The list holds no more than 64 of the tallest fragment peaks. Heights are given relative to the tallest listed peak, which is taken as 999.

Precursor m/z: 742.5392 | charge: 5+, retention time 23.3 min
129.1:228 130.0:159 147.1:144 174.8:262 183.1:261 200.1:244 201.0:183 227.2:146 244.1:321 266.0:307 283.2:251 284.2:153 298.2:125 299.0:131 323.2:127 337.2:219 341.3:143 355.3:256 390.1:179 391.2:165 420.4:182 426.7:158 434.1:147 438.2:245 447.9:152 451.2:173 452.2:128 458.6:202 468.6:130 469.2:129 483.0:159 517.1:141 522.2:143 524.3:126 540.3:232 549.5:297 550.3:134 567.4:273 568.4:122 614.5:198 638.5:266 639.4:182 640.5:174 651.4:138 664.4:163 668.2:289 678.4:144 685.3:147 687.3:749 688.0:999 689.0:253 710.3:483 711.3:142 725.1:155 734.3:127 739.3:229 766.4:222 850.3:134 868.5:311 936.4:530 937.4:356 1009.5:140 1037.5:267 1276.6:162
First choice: AQEGPGQAEPPAATEAQGADSENEPPAATPEPHEAEK (0.90)
Calculated mass: 3707.6459 Da
Backbone bonds with an ion: 12 of 36
Measured neutral mass: 3707.660 Da
Annotation: 147.1 = y1; 710.3 = y6; 420.4 = y7++; 936.4 = y8; 1037.5 = y9; 1276.6 = y12; 687.3 = y13++; 200.1 = b2; 540.3 = b6; 668.2 = b7; 739.3 = b8; 868.5 = b9; 129.1 = y1-H2O; 522.2 = b6-H2O; 850.3 = b9-H2O; 711.3 = y6 isotope; 937.4 = y8 isotope

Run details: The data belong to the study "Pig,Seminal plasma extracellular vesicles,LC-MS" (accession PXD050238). Sample from Sus scrofa domesticus. Experimental condition: strain: Yorkshire; material: seminal plasma extracellular vesicles; extract: ultracentrifugation-isolated vesicles, urea lysis, FASP trypsin digest. Digestion of the proteins employed trypsin. MS2 spectra: HCD, acquired on Orbitrap Fusion. Fragment tolerance: 0.5 m/z.